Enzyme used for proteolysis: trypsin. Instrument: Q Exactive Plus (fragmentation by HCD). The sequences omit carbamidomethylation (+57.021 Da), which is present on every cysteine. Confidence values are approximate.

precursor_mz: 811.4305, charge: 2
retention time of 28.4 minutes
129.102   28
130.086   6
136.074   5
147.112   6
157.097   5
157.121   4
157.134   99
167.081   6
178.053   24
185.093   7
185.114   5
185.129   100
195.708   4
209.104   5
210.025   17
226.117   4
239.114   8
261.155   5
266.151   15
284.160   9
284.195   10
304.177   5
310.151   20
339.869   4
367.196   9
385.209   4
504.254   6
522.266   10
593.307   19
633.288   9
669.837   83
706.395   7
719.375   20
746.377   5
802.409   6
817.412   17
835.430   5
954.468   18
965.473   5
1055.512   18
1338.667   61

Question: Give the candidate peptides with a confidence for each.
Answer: AIVPSVTHAIEENNK, probability 99%

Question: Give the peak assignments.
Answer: y1 147.11, y2 261.16, y5 633.29, y6 746.38, y7 817.41, y8 954.47, y9 1055.51, y12 1338.67, y12^2+ 669.84, y13^2+ 719.38, b2 185.13, b3 284.20, y1-H2O 129.10, y1-NH3 130.09, a2 157.13, int(PS-CO) 157.10, int(PS-H2O) 167.08, int(PS) 185.09, int(HA) 209.10, int(TH) 239.11, int(VPS-H2O) 266.15, int(VPS) 284.16, int(THA) 310.15, int(PSVT) 385.21, int(PSVTH) 522.27, int(PSVTHA) 593.31

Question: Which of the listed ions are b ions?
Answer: b2 and b3.

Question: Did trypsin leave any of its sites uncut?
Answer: Zero missed sites.